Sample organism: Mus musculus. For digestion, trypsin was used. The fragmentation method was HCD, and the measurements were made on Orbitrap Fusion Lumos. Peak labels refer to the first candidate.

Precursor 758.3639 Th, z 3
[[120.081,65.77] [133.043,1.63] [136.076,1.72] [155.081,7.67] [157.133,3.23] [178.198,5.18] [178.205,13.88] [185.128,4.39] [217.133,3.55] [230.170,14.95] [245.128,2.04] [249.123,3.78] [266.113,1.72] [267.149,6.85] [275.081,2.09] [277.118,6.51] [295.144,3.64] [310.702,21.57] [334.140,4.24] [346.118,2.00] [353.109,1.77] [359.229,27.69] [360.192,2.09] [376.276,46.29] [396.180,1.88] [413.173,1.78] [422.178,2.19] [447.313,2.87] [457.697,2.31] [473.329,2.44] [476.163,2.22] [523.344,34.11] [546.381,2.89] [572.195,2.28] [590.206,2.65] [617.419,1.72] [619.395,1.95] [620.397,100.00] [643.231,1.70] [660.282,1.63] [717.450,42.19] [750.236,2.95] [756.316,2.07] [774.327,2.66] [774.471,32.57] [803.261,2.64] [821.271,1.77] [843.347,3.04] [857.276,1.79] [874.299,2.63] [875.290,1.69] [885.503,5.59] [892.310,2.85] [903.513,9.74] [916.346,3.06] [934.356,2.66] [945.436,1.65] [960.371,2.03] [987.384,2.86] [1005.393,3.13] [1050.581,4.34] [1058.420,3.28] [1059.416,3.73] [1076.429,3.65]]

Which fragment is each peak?
376.276 -> y1; 523.344 -> y2; 620.397 -> y3; 310.702 -> y3 2+; 717.450 -> y4; 359.229 -> y4 2+; 774.471 -> y5; 903.513 -> y6; 1050.581 -> y7; 185.128 -> b2; 660.282 -> b7; 774.327 -> b8; 934.356 -> b9; 1005.393 -> b10; 1076.429 -> b11; 885.503 -> y6-H2O; 756.316 -> b8-H2O; 916.346 -> b9-H2O; 987.384 -> b10-H2O; 1058.420 -> b11-H2O; 157.133 -> a2; 155.081 -> GP internal; 217.133 -> PF-CO internal; 245.128 -> PF internal; 249.123 -> FE-CO internal; 267.149 -> FF-CO internal; 275.081 -> NC[Carbamidomethyl] internal; 277.118 -> FE internal; 295.144 -> FF internal; 334.140 -> FEG internal; 346.118 -> NC[Carbamidomethyl]A internal; 120.081 -> imm(F); 133.043 -> imm(C(cam)); 230.170 -> cleaved tag; 1059.416 -> b11-H2O 13C

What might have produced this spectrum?
LATGSDDNC[Carbamidomethyl]AAFFEGPPFK[TMT6plex]
Probability: 99%
Alternative assignments: none in contention

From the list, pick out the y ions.
y1, y2, y3, y4, y5, y6 and y7.

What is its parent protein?
WD repeat-containing protein 1 (Wdr1, O88342), residues 162 to 180.